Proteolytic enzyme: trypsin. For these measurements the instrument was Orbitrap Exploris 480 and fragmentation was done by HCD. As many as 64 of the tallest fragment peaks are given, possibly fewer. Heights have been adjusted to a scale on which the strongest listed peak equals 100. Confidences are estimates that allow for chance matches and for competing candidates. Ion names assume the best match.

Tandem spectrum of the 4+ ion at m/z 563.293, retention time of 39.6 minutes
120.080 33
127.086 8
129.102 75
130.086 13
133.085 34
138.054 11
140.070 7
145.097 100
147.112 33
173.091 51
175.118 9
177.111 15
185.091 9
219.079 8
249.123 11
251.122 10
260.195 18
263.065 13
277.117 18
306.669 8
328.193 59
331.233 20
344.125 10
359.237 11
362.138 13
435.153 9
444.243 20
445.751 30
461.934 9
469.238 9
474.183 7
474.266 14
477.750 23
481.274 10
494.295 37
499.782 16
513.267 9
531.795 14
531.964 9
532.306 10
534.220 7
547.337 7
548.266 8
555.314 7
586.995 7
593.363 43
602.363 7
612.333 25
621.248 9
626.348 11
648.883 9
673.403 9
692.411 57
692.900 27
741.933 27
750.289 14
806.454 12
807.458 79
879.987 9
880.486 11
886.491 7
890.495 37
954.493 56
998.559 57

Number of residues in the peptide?
It contains 20 residues.

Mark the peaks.
immonium F = 120.080, y1 = 175.118, y6-H2O++ = 328.193, b3-NH3 = 344.125, y3 = 359.237, y13+++ = 461.934, b4-H2O = 474.183, y4 = 474.266, y9++ = 499.782, y10-NH3++ = 555.314, y16+++ = 586.995, y5 = 602.363, b5-H2O = 621.248, y12++ = 648.883, y6 = 673.403, y14++ = 741.933, b6-H2O = 750.289, y15++ = 806.454, y16++ = 879.987, y16++ M+1 = 880.486, y9 = 998.559

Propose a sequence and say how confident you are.
* QTMMFEVSGIKPEVAKDALR (secure, 99%)

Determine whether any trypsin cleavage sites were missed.
1, after K16.

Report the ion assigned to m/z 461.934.
The signal at m/z 461.934 corresponds to y13+++, namely the last 13 residues (SGIKPEVAKDALR), charge 3+.

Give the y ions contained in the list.
y1, y3, y4, y5, y6, y9, y12, y13, y14, y15 and y16.